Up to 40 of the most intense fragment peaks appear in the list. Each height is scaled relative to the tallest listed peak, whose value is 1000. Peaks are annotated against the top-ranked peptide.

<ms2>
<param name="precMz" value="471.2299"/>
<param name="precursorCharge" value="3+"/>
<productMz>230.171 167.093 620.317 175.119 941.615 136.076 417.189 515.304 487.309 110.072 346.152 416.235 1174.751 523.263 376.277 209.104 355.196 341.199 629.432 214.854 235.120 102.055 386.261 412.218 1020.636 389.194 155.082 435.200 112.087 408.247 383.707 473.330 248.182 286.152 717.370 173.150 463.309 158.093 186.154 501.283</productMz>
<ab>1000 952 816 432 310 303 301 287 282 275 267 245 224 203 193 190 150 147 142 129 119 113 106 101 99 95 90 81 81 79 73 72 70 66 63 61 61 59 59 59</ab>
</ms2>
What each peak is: 175.119 y1 | 523.263 y4 | 620.317 y5 | 717.370 y6 | 435.200 b4 | 158.093 y1-NH3 | 286.152 y2-NH3 | 346.152 b3-H2O | 417.189 b4-H2O | 102.055 a1 | 110.072 imm. H | 112.087 imm. R-NH3 | 136.076 imm. Y
Shortlist:
  EPHAPYPPGYQR, probable
Mods: none; Monoisotopic mass: 1410.6680 Da; Intensity explained: 36%; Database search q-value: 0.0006; Protein match: Protocadherin Fat 1 (FAT1, Q14517); Position in protein: 4514-4525; Residues whose order the peaks leave open: E1-A4, P5-Y6, G9-Q11

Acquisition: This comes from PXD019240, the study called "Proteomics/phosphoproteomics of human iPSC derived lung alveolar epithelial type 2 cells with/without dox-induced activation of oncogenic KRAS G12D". The sample derives from Homo sapiens. Sample details: strain: iPSC line with NKX2-1 GFP and SFTPC tdTomato reporters; material: iPSC-derived alveolar epithelial type 2 cells; genotype: doxycycline-inducible KRAS G12D in AAVS1; extract: whole proteome; tmt mix: doxycycline vs vehicle. The digest was prepared with trypsin. Data were collected on Q Exactive HF-X. Note that fragments of known charge are reported as if singly charged.